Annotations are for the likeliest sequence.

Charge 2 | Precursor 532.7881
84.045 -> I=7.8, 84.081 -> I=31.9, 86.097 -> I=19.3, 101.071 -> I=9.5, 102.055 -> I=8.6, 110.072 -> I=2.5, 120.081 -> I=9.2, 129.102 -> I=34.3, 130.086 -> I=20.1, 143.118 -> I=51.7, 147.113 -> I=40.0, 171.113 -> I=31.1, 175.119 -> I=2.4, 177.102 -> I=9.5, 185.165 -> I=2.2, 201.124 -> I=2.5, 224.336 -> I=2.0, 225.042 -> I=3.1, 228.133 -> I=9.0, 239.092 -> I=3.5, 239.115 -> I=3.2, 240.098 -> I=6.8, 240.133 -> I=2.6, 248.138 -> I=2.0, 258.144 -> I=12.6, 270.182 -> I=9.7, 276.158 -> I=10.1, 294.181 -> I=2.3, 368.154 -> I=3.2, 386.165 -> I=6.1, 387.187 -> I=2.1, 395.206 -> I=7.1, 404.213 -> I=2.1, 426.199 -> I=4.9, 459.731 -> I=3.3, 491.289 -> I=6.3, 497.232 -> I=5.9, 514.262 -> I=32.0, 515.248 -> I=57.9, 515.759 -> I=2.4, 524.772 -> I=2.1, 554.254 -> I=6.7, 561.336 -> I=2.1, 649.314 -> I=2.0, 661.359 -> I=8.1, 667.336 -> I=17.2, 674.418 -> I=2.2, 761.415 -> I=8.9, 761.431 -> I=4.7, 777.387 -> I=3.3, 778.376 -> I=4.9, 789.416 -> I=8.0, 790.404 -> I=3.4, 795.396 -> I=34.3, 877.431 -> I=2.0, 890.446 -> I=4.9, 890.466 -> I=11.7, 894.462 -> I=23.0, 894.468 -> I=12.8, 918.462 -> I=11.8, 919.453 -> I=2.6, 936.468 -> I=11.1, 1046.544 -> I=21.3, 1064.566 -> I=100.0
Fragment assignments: none
Top hit: unassigned
Precursor neutral mass: 1063.562 Da

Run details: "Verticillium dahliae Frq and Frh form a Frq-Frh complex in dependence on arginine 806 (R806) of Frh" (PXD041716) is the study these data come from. The sample was sourced from Verticillium dahliae JR2. Digestion of the proteins employed trypsin. Instrument | Q Exactive HF. The peak lists were processed by MaxQuant, which moves fragments of known charge to their 1+ m/z.